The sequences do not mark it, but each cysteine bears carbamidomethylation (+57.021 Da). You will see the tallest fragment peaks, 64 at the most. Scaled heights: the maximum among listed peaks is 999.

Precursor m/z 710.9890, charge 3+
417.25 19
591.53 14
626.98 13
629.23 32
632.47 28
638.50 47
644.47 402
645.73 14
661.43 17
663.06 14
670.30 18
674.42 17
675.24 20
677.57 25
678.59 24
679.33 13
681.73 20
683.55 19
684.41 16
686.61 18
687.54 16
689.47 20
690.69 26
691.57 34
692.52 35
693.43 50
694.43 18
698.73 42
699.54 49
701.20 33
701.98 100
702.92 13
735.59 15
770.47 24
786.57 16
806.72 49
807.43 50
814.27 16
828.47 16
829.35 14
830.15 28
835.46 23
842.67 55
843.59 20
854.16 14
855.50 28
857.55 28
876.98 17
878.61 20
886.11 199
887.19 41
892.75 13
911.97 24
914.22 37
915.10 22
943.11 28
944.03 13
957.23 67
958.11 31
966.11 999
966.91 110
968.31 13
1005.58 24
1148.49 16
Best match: TVCSACLQDYSTLNSHFK
How sure: probable, 90%
Molecular formula: C90H139N25O31S2
Monoisotopic mass: 2129.9510 Da
Precursor mass error: -2.7 ppm
Share of listed intensity explained: 49%
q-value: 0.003
Explained peaks: 632.47 y5, 886.11 y15++, 966.11 y16++, 644.47 y16+++

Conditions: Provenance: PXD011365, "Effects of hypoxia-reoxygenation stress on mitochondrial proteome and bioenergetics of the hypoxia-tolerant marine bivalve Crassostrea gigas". organism=Magallana gigas. Experimental condition: material: gill mitochondria; extract: phosphoprotein-enriched mitochondrial proteins. Digestion enzyme: trypsin. Expect fragment mass errors of up to 0.5 m/z.